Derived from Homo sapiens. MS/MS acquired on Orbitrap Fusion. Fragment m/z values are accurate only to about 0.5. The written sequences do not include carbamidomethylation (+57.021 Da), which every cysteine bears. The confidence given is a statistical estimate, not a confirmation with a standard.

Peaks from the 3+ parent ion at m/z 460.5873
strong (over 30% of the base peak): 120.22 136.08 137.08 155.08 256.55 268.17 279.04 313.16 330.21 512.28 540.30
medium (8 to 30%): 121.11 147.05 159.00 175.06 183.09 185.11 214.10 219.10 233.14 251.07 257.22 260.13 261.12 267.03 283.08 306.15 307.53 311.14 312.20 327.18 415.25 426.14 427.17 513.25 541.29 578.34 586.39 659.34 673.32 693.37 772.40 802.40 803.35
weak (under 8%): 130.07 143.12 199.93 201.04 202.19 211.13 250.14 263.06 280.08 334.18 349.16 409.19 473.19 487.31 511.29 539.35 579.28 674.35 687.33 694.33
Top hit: YR[+10.0083]PLFDYFLK[+8.0142]
How sure: 99%
Chemical formula: C57[13C]12H96N8[15N]6O15
Precursor error: -0.3 ppm
Measured neutral mass: 1378.740 Da
Order not fixed by the main ion series: Y1-R2
Ions assigned:
120.22	imm. F
136.08	imm. Y
155.08	y1
214.10	b3^2
250.14	y2-H2O
268.17	y2
313.16	b2-NH3
330.21	b2
409.19	b3-H2O
415.25	y3
512.28	a4
540.30	b4
541.29	b4 13C
578.34	y4
579.28	y4 13C
687.33	b5
693.37	y5
694.33	y5 13C
802.40	b6
803.35	b6 13C